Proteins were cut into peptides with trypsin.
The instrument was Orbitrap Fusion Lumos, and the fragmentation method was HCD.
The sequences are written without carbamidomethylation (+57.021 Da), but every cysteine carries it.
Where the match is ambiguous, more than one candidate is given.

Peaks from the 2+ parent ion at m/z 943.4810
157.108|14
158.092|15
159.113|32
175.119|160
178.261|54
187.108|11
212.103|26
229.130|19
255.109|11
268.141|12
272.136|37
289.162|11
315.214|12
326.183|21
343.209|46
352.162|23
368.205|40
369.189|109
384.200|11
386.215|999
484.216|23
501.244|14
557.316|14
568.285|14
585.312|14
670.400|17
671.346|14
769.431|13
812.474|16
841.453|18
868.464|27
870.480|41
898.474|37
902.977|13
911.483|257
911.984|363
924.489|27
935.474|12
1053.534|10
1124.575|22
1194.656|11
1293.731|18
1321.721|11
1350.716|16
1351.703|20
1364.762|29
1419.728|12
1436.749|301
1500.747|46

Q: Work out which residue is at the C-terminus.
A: R, that is, arginine.

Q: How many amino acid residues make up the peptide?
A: A total of 17 residues.

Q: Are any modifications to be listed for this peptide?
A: Yes, specifically oxidation on M9.

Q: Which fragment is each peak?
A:
y1: 175.119
y2: 289.162
y3: 386.215
y4: 501.244
y6: 671.346
y8: 841.453
b2: 187.108
b3: 343.209
b5: 585.312
b7: 769.431
b8: 898.474
b14: 1500.747
y1-H2O: 157.108
y1-NH3: 158.092
y2-NH3: 272.136
y3-H2O: 368.205
y3-NH3: 369.189
y4-NH3: 484.216
y9-CH4SO: 924.489
y10-CH4SO: 1053.534
y11-CH4SO: 1124.575
y13-CH4SO: 1351.703
b3-NH3: 326.183
b5-NH3: 568.285
b13-CH4SO: 1321.721
b14-CH4SO: 1436.749
a2: 159.113
a3: 315.214
a5: 557.316
a8: 870.480
parent-CH4SO++: 911.483
internal-PN: 212.103
parent-CH4SO++ isotope: 911.984

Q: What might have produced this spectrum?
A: SVRQNLAEM(+15.99)GLAVDPNR (secure, 99%)

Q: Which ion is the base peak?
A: Ion: y3. m/z: 386.215. Corresponds to the last 3 residues (PNR), charge 1+.

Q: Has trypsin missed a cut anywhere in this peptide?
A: Yes, 1: after R3.

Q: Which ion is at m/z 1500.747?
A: The ion observed at m/z 1500.747 is b14. It represents the first 14 residues (SVRQNLAEMGLAVD), charge 1+.

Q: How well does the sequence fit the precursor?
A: Error in ppm: -0.1 (calculated m/z 943.4811).